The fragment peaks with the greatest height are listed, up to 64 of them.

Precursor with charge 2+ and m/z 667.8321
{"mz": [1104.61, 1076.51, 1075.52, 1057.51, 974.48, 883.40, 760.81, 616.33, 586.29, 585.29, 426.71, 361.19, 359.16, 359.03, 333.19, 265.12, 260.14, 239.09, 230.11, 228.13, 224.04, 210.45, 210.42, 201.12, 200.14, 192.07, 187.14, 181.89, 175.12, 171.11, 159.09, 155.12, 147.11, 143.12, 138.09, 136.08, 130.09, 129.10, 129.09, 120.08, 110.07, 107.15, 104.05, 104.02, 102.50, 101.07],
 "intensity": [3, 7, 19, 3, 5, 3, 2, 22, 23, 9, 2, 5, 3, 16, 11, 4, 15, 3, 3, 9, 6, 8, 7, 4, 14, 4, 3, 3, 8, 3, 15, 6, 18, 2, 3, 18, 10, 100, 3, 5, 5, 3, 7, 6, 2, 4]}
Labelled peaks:
y1	147.11
y2	333.19
y4	616.33
y7	974.48
y8	1075.52
b2	260.14
b3	361.19
y1-H2O	129.10
y1-NH3	130.09
y8-H2O	1057.51
int TEQ	359.16
immonium Q	101.07
immonium M	104.05
immonium W	159.09
Top candidate: MKTEQTPWWK - 0.99
Modifications: none
Explained intensity: 54%
Backbone bonds with an ion: 5 of 9
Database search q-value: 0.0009
Neutral mass: 1333.650 Da
Residues the ladder does not order: M1-K2, E4-T6, P7-W8

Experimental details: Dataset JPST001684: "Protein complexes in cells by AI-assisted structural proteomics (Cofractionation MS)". The material is from Bacillus subtilis subsp. subtilis str. 168. Sample details: strain: 168. For digestion, trypsin was used. Mass spectrometer used: Q Exactive.